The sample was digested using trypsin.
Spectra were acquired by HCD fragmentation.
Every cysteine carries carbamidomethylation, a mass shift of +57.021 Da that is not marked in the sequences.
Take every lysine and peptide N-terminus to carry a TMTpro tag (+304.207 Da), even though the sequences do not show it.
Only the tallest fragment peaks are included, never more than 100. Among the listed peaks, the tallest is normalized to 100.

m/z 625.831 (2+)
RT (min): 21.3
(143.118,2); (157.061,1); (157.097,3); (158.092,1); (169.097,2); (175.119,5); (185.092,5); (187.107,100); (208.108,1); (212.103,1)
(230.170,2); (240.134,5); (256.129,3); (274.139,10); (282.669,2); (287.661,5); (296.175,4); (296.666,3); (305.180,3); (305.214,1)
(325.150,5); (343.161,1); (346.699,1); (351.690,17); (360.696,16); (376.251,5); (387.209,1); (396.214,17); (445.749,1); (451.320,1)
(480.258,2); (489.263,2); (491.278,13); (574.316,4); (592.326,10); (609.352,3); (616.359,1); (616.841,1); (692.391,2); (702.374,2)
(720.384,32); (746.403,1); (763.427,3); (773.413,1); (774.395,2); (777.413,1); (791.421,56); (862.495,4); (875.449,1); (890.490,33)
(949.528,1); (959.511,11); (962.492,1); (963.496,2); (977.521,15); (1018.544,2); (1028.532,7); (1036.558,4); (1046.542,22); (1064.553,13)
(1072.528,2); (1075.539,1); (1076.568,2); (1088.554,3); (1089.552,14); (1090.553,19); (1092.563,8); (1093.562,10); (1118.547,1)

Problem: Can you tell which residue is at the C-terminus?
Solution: A (alanine).

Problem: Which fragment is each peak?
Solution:
187.107,y2 +PA
274.139,y3 +S
376.251,b1 +A
491.278,b2 +D
592.326,b3 +T
720.384,b4 +Q
791.421,b5 +A
890.490,b6 +V
977.521,b7 +S
1064.553,b8 +S
169.097,y2-H2O
256.129,y3-H2O
343.161,y4-H2O
574.316,b3-H2O
702.374,b4-H2O
773.413,b5-H2O
774.395,b5-NH3
959.511,b7-H2O
1046.542,b8-H2O
692.391,a4
763.427,a5
862.495,a6
949.528,a7
1036.558,a8
157.097,internal SP-CO
185.092,internal SP
305.214,tag ion

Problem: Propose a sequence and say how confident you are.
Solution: ADTQAVSSPA [almost certain, 99%]

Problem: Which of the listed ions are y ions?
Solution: y2 and y3.

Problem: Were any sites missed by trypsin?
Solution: None present.